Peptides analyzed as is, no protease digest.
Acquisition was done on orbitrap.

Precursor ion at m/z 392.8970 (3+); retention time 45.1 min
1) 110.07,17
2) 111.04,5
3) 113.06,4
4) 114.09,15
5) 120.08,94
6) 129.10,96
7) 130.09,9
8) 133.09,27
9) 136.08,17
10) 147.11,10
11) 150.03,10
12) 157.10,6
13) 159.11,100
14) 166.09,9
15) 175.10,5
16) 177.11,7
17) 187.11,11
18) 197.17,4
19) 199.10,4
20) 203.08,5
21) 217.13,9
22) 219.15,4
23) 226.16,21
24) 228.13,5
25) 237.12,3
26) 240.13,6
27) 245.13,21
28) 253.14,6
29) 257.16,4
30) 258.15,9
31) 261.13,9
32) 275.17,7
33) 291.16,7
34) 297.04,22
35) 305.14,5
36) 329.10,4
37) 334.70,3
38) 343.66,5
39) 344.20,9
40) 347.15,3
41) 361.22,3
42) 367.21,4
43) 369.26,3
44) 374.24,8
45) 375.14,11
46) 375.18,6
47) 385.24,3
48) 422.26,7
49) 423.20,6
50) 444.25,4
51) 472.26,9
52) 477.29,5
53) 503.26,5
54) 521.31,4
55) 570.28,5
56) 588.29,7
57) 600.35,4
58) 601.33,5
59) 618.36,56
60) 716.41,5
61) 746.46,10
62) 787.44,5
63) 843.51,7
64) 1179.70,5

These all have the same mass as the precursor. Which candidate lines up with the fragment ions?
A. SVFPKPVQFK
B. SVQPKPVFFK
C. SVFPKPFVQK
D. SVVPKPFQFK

Option C: SVFPKPFVQK.

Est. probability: 0.99
Assignments: 147.11 (y1) | 275.17 (y2) | 374.24 (y3) | 521.31 (y4) | 618.36 (y5) | 746.46 (y6) | 843.51 (y7) | 422.26 (y7²⁺) | 187.11 (b2) | 129.10 (y1-H2O) | 130.09 (y1-NH3) | 257.16 (y2-H2O) | 258.15 (y2-NH3) | 601.33 (y5-NH3) | 159.11 (a2) | 217.13 (int(FP-CO)) | 226.16 (int(PK)) | 228.13 (int(VQ)) | 245.13 (int(FP)) | 344.20 (int(VFP)) | 472.26 (int(PFVQ)) | 120.08 (imm. F)